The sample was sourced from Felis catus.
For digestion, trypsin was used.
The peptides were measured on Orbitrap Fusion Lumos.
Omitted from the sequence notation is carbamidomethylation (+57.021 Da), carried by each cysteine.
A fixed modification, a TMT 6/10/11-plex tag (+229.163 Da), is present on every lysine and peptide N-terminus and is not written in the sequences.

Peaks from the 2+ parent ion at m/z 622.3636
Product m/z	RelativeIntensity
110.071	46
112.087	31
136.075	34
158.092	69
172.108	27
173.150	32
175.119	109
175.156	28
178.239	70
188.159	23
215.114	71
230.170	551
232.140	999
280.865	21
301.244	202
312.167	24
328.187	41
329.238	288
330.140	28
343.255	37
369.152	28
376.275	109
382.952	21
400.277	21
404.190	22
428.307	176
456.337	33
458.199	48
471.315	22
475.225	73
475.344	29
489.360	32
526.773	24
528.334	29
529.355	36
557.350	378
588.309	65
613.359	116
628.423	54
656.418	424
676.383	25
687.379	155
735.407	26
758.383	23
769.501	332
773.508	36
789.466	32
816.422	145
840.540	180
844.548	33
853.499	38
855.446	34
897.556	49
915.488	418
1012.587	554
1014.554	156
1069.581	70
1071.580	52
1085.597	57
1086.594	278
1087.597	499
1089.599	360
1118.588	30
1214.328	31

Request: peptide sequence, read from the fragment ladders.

The neutral mass is 1242.713 Da for the 2+ precursor at m/z 622.3636.

Take water plus a proton (19.018) as the start and read the y series from the C-terminus:
y1 175.119: +156.101 = R
y2 232.140: +57.021 = G
y4 404.190: +172.050 = a mass that would fit D + G
y5 475.225: +71.035 = A
y6 588.309: +113.084 = L/I
y7 687.379: +99.070 = V
y8 816.422: +129.043 = E
y9 915.488: +99.066 = V
The whole peptide (MH+) lies 328.23 above the last y ion, matching V with the terminal +229.16

Reading the b ions from the N-terminus, with a proton (1.007) as the start:
b1 329.238: +328.231 = V with the terminal +229.16
b2 428.307: +99.069 = V
b3 557.350: +129.043 = E
b4 656.418: +99.068 = V
b5 769.501: +113.083 = L/I
b6 840.540: +71.039 = A
b7 897.556: +57.016 = G
b8 1012.587: +115.031 = D
Last b ion to whole peptide (MH+, less water): 213.12 = a mass that would fit G + R, or N + V

So the match is VVEVLAGDGR, and its mass works out to 1242.713 Da. The mass differences alone cannot distinguish L from I.

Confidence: secure, 99%
Ions assigned:
175.119	y(1)
232.140	y(2)
404.190	y(4)
475.225	y(5)
588.309	y(6)
687.379	y(7)
816.422	y(8)
915.488	y(9)
329.238	b(1)
428.307	b(2)
557.350	b(3)
656.418	b(4)
769.501	b(5)
840.540	b(6)
897.556	b(7)
1012.587	b(8)
158.092	y(1)-NH3
215.114	y(2)-NH3
330.140	y(3)-NH3
458.199	y(5)-NH3
301.244	a(1)
529.355	a(3)
628.423	a(4)
613.359	precursor-H2O(2+)
328.187	internal VEV
112.087	imm(R-NH3)
230.170	intact tag